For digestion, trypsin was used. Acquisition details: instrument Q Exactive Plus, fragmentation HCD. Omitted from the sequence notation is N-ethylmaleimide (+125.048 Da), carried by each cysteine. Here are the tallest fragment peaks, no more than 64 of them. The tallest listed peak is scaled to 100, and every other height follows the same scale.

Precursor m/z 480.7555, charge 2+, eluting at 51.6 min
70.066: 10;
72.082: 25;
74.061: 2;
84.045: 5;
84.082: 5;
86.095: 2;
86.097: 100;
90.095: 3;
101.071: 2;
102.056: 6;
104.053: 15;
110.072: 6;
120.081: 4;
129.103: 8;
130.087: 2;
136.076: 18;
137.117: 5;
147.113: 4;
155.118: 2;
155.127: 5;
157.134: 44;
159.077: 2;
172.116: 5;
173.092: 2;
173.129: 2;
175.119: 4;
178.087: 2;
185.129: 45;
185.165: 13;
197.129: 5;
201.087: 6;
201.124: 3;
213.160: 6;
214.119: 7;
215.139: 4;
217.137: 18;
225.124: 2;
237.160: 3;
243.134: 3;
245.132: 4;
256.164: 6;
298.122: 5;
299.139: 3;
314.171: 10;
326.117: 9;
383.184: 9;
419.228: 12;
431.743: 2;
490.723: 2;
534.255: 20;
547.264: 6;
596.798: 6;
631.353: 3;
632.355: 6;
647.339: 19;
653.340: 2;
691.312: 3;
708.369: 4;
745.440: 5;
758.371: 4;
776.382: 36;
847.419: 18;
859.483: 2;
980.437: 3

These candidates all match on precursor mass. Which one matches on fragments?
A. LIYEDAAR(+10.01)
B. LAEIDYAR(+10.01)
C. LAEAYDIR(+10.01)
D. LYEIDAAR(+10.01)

Option: B; peptide: LAEIDYAR(+10.01). b and y ions matched in the spectrum: 4 for A, 8 for B, 5 for C and 4 for D.

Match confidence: 99%
Annotated peaks: {"immonium E-18": 84.045, "immonium L/I": 86.097, "immonium E": 102.056, "immonium Y": 136.076, "a2": 157.134, "internal AE-28": 173.092, "b2": 185.129, "internal AE": 201.087, "internal EI-28": 215.139, "internal EI-18": 225.124, "internal EI": 243.134, "y2": 256.164, "b3": 314.171, "y3": 419.228, "y4": 534.255, "y5": 647.339, "b7-18": 758.371, "b7": 776.382, "y7": 847.419}